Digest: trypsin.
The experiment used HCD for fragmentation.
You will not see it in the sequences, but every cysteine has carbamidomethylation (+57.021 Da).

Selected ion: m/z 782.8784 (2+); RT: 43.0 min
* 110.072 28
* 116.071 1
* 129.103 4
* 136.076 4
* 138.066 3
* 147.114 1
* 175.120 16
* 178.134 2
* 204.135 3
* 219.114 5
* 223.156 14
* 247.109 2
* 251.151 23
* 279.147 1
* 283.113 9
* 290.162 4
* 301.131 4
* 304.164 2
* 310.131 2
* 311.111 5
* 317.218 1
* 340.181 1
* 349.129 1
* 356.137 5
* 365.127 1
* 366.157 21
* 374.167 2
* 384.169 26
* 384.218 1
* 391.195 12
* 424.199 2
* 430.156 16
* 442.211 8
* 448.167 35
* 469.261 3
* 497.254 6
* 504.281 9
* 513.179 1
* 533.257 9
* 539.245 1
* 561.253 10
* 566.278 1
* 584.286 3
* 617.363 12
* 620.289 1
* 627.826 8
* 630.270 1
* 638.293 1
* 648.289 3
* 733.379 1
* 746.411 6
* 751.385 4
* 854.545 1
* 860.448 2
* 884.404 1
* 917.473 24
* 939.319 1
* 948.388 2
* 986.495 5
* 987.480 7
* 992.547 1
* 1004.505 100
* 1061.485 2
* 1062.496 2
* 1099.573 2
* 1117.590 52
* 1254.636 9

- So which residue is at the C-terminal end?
  Arginine, symbol R.

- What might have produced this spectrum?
  M[+15.9949]YHLSGNEIISER [very strong, 99%]

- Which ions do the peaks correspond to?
  110.072 immonium H
136.076 immonium Y
175.120 y1
223.156 internal HL-CO
247.109 b2-CH4SO
251.151 internal HL
283.113 a2
301.131 internal YH
304.164 y2
311.111 b2
374.167 y3-NH3
384.169 b3-CH4SO
391.195 y3
430.156 b3-H2O
448.167 b3
497.254 b4-CH4SO
504.281 y4
533.257 a4
561.253 b4
584.286 b5-CH4SO
617.363 y5
620.289 a5
627.826 y11^2+
630.270 b5-H2O
648.289 b5
746.411 y6
860.448 y7
917.473 y8
948.388 b8
986.495 y9-H2O
987.480 y9-NH3
1004.505 y9
1061.485 b9
1062.496 b9 isotope
1099.573 y10-H2O
1117.590 y10
1254.636 y11

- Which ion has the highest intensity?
  The peak at m/z 1004.505 belongs to y9, i.e. the last 9 residues (SGNEIISER), charge 1+.